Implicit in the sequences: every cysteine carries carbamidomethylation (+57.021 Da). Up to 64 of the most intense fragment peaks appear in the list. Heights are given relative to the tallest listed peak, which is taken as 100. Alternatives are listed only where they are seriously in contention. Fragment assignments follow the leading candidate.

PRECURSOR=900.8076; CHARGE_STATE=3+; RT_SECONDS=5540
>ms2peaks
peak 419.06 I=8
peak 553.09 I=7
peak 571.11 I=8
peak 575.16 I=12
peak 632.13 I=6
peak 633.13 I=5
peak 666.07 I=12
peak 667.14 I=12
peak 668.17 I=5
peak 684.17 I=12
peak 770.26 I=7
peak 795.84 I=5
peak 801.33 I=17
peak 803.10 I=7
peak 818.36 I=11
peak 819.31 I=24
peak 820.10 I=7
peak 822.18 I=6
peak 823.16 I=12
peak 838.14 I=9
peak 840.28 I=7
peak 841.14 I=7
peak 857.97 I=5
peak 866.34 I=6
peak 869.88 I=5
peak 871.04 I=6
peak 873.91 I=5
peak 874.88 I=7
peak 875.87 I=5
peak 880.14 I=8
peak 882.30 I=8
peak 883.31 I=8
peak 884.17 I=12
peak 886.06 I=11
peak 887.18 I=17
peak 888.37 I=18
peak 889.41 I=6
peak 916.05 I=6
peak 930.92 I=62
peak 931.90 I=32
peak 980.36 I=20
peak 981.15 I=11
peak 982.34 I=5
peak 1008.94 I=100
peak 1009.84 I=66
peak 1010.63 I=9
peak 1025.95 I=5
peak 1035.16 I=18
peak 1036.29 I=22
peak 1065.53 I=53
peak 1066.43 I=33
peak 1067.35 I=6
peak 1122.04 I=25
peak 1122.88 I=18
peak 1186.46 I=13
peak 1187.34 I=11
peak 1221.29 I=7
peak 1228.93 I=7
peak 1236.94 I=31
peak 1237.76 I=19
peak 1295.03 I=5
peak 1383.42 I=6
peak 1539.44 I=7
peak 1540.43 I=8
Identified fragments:
y(18)++	1008.94
y(16)++	930.92
y(19)++	1065.53
y(22)++	1236.94
y(20)++	1122.04
y(17)++	980.36
b(19)++	1035.16
y(6)-NH3	801.33
y(21)++	1186.46
b(6)	684.17
y(6)	818.36
y(14)++	838.14
Possible identities:
1) LNTEILGVSVDSVFSHLAWIQTDR (fairly confident, 85%)
2) LNTEILGVSVDSVFSHLAWVQTER (doubtful, 10%)
PTMs: none | Intensity explained: 40% | Cleavages seen: 10 of 23 | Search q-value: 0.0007 | Measured neutral mass: 2699.401 Da

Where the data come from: enzyme=trypsin. Precursors were fragmented using CID. Expect fragment mass errors of up to 0.5 m/z.